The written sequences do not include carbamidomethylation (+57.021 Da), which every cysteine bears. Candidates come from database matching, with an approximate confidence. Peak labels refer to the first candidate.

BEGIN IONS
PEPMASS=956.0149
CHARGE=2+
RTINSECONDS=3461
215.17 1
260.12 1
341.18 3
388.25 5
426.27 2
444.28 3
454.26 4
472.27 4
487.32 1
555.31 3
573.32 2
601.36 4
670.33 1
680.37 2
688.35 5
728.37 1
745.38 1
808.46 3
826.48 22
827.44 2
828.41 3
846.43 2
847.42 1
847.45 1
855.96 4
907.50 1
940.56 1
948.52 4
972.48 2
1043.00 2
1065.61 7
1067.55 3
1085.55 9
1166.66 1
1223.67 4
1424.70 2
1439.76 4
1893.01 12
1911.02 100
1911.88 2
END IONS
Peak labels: y3+ = 388.25; y4+ = 487.32; y5+ = 601.36; y8+ = 826.48; y11+ = 1065.61; y12+ = 1166.66; y13+ = 1223.67; y15+ = 1439.76; y17++ = 827.44; y18++ = 855.96; b5+ = 472.27; b6+ = 573.32; b7+ = 688.35; b8+ = 745.38; b9+ = 846.43; b11+ = 972.48; b12+ = 1085.55; b16+ = 1424.70; y18-NH3++ = 847.45; b4-H2O+ = 341.18; b5-H2O+ = 454.26; b6-H2O+ = 555.31; b7-H2O+ = 670.33; b9-H2O+ = 828.41; b12-H2O+ = 1067.55; a5+ = 444.28; prec+ = 1911.02; internal TGT = 260.12
Rank 1: VTGTITDGTGS[Dehydrated]LPGANVQIK (0.85)
Elemental formula: C82H139N23O29
Theoretical neutral mass: 1910.0109 Da
Share of listed intensity explained: 86%
Cleavages seen: 12 of 19
Observed mass: 1910.015 Da

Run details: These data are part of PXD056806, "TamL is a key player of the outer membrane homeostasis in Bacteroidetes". The sample derives from Flavobacterium johnsoniae. The sample: medium: CYE medium. The protease used was trypsin. Data acquired on timsTOF Pro.